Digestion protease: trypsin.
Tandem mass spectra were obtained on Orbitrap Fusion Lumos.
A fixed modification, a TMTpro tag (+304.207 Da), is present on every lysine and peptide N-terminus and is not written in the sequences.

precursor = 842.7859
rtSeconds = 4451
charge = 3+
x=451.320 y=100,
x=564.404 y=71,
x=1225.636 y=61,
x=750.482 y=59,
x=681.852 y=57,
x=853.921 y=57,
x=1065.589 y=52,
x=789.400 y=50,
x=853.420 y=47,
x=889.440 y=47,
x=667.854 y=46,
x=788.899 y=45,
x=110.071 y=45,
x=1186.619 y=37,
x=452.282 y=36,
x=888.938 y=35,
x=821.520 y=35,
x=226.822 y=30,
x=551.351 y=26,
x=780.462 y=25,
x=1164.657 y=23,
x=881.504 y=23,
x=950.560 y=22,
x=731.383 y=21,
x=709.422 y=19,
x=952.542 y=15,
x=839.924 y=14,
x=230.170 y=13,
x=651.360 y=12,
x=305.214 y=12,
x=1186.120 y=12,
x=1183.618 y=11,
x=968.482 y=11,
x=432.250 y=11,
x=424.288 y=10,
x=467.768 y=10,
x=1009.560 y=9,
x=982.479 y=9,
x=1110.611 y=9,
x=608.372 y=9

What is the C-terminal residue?
Lysine, written K.

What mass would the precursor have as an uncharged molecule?
(m/z − 1.00728) × 3 = 2525.336 Da.

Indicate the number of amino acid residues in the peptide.
18 amino acid residues.

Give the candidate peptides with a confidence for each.
FVGTATAGTDHVDEAWLK
Estimated confidence: 99%

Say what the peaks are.
H immonium at 110.07; cleaved tag at 305.21; a1 at 424.29; y1 at 451.32; b1 at 452.28; b2 at 551.35; y2 at 564.40; b3 at 608.37; y8++ at 651.36; b11++ at 681.85; b4 at 709.42; b12++ at 731.38; y3 at 750.48; b5 at 780.46; b13++ at 788.90; b13++ isotope at 789.40; y4 at 821.52; b14++ at 853.42; b14++ isotope at 853.92; b6 at 881.50; b15++ at 888.94; b15++ isotope at 889.44; y5 at 950.56; b7 at 952.54; b8 at 1009.56; y6 at 1065.59; b9 at 1110.61; y7 at 1164.66; b10 at 1225.64